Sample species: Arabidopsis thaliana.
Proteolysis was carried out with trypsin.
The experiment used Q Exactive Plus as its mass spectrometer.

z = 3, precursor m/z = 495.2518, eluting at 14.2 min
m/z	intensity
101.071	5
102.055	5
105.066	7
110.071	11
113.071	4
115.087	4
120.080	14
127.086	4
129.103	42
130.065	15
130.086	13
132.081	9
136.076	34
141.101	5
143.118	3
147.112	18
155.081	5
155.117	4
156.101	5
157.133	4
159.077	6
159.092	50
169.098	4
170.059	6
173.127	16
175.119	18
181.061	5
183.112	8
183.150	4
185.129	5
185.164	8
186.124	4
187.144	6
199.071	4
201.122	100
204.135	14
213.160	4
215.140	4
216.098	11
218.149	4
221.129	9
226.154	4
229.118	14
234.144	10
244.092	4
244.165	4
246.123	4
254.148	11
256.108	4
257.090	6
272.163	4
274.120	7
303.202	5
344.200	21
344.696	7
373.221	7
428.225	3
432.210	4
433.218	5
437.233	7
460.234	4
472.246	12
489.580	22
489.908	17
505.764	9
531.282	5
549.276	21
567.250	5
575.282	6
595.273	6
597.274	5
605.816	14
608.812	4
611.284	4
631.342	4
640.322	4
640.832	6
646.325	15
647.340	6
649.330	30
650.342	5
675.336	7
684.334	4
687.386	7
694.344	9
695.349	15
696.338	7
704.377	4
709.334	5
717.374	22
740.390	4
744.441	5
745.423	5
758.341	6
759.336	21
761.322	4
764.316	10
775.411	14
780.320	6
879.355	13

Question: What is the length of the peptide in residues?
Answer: The peptide is 13 residues long.

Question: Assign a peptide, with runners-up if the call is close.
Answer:
- WSLSHADGTRPTR	almost certain, 99%

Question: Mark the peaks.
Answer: 110.071 is immonium H; 159.092 is immonium W; 175.119 is y1; 244.092 is int(ADG); 246.123 is a2; 256.108 is b2-18; 274.120 is b2; 344.200 is y6^2; 373.221 is y3; 428.225 is y8-18^2; 437.233 is y8^2; 489.580 is precursor-17^3; 505.764 is y9^2; 549.276 is y10^2; 605.816 is y11^2; 611.284 is b5; 640.322 is y12-18^2; 640.832 is y12-17^2; 646.325 is b12-18^2; 649.330 is y12^2; 687.386 is y6